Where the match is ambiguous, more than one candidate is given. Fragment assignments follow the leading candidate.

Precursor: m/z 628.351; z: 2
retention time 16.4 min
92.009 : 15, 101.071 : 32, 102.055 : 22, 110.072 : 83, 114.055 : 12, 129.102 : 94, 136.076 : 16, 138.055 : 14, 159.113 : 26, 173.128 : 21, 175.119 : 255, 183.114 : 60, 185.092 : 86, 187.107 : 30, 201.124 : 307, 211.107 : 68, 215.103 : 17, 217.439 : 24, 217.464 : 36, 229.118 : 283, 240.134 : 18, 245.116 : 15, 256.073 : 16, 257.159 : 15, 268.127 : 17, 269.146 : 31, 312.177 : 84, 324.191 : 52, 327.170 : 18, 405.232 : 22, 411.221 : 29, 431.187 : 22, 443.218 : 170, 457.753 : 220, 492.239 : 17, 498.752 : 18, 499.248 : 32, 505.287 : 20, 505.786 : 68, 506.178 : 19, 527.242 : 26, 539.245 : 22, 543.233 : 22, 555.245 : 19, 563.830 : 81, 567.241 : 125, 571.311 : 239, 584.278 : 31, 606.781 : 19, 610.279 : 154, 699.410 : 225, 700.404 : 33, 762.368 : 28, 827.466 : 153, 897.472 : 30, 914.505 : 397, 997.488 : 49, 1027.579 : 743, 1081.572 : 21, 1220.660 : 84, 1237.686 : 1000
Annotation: 175.119 y1+ | 312.177 y2+ | 443.218 y3+ | 571.311 y4+ | 699.410 y5+ | 827.466 y6+ | 914.505 y7+ | 457.753 y7++ | 1027.579 y8+ | 563.830 y9++ | 229.118 b2+ | 1081.572 b9+ | 897.472 y7-NH3+ | 505.287 y8-H2O++ | 505.786 y8-NH3++ | 211.107 b2-H2O+ | 324.191 b3-H2O+ | 411.221 b4-H2O+ | 102.055 a1+ | 201.124 a2+ | 257.159 QK internal | 101.071 Imm-Q | 110.072 Imm-H
Shortlist:
#1 EVLSQKKMHR | very high, 99%
Modifications: none | Molecular formula: C53H94N18O15S | Explained intensity: 61% | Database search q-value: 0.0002 | From protein: Filamin-A (FLNA, P21333) | Measured neutral mass: 1254.687 Da | Order taken from the database: none

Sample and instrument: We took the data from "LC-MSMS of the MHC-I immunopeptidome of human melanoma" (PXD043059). Species: Homo sapiens. Experimental condition: extract: MHC class I immunoprecipitated peptides. Which protease was used? None; the peptides were measured undigested. Which instrument? orbitrap.